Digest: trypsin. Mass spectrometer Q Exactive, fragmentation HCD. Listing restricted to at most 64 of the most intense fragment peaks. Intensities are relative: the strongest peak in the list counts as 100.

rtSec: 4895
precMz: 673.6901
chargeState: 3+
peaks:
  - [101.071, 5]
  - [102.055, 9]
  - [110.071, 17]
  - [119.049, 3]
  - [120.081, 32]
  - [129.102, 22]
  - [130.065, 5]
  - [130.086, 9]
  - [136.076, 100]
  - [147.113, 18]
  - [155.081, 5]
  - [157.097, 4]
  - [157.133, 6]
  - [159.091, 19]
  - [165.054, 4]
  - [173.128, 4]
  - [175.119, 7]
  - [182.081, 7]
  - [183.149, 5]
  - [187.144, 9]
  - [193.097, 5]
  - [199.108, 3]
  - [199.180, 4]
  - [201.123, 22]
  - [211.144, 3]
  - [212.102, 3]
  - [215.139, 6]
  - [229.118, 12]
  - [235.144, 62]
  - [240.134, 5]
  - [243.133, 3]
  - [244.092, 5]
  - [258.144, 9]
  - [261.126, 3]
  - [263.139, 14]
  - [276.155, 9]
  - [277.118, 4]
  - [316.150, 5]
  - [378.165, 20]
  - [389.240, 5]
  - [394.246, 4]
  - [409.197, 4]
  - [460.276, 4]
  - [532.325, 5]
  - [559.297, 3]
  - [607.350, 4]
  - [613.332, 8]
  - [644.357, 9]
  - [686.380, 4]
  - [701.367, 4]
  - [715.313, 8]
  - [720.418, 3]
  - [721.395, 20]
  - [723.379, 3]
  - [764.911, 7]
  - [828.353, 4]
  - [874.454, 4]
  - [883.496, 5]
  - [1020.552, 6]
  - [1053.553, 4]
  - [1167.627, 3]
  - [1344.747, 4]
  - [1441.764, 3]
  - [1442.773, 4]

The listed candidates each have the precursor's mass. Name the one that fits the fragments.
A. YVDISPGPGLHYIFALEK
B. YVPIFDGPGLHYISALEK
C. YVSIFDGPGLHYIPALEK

Option A: YVDISPGPGLHYIFALEK. A count of matched b and y ions gives 12 for A, 5 for B and 5 for C.

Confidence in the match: 0.99
Peak labels: 147.11 (y1), 276.16 (y2), 389.24 (y3), 460.28 (y4), 607.35 (y5), 883.50 (y7), 1020.55 (y8), 644.36 (y11²⁺), 721.40 (y13²⁺), 764.91 (y14²⁺), 263.14 (b2), 378.17 (b3), 129.10 (y1-H2O), 130.09 (y1-NH3), 258.14 (y2-H2O), 235.14 (a2), 155.08 (internal PG), 173.13 (internal IS-CO), 201.12 (internal IS), 212.10 (internal GPG), 215.14 (internal LE-CO), 229.12 (internal DI), 243.13 (internal LE), 316.15 (internal DIS), 559.30 (internal PGPGLH), 102.06 (immonium E), 110.07 (immonium H), 120.08 (immonium F), 136.08 (immonium Y)